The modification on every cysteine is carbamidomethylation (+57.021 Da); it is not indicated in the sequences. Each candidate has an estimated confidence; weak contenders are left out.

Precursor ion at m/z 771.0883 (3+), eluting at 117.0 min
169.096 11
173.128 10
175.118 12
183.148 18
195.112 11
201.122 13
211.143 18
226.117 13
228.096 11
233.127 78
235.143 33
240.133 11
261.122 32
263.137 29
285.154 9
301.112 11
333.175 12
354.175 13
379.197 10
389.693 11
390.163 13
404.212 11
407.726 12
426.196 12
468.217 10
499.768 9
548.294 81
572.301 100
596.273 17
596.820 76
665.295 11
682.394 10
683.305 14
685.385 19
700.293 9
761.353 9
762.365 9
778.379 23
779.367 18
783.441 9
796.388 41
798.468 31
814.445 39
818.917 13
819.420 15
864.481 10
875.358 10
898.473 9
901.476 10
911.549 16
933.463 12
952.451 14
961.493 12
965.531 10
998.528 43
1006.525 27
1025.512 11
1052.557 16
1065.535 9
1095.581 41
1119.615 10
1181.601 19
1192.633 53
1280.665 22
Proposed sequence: PQQNQSLPIIPPPSPGPALTMK (0.99)
Modifications: none | Precursor mass error: +1.1 ppm | Explained intensity: 51% | Cleavages seen: 13 of 21 | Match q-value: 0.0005 | From protein: Splicing factor proline/glutamine-rich (sfpq, A0A671YVS8) | Organism: Sparus aurata | Neutral mass: 2310.243 Da | Order not shown by the fragments: P1-Q2, P8-I9, P15-L19, T20-K22
Assignments: 169.096 -> internal PA | 173.128 -> internal SL-CO | 183.148 -> internal LP-CO | 195.112 -> internal PP | 201.122 -> internal SL | 211.143 -> internal LP | 226.117 -> b2 | 261.122 -> y2-NH3 | 354.175 -> b3 | 379.197 -> y3 | 407.726 -> y8 2+ | 468.217 -> b4 | 499.768 -> y10 2+ | 548.294 -> y11 2+ | 596.273 -> b5 | 596.820 -> y12 2+ | 665.295 -> b6-H2O | 683.305 -> b6 | 778.379 -> b7-H2O | 779.367 -> b7-NH3 | 796.388 -> b7 | 814.445 -> y8 | 901.476 -> y9 | 998.528 -> y10 | 1006.525 -> b9 | 1095.581 -> y11 | 1119.615 -> b10 | 1192.633 -> y12

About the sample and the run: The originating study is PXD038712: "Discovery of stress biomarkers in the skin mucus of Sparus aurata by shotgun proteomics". Organism: Sparus aurata. The sample: material: skin mucus; treatment: hypoxia. Digestion of the proteins employed trypsin. What were the spectra measured on? Q Exactive.